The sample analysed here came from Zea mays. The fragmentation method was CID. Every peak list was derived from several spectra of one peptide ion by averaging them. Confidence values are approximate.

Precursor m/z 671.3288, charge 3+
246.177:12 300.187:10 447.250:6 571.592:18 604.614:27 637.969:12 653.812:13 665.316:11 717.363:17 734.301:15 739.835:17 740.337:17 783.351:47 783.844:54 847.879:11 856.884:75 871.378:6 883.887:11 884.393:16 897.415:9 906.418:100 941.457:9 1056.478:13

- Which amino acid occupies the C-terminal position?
  That is lysine (K).

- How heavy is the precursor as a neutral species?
  A neutral mass of 2010.965 Da follows from (m/z − 1.00728) × 3.

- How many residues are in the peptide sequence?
  Length: 19 residues.

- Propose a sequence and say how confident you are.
  TVVFSGDHIDSHGAEVDVK
How sure: confident

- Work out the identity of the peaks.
  y(2) at 246.177, y(7) at 717.363, y(9) at 941.457, y(10) at 1056.478, y(12)²⁺ at 653.812, y(14)²⁺ at 739.835, y(15)²⁺ at 783.351, y(16)²⁺ at 856.884, y(16)³⁺ at 571.592, y(17)²⁺ at 906.418, y(17)³⁺ at 604.614, b(3) at 300.187, b(4) at 447.250, b(17)²⁺ at 883.887, y(16)-H2O²⁺ at 847.879, y(17)-H2O²⁺ at 897.415, p-H2O³⁺ at 665.316, y(14)²⁺ 13C at 740.337, y(15)²⁺ 13C at 783.844, b(17)²⁺ 13C at 884.393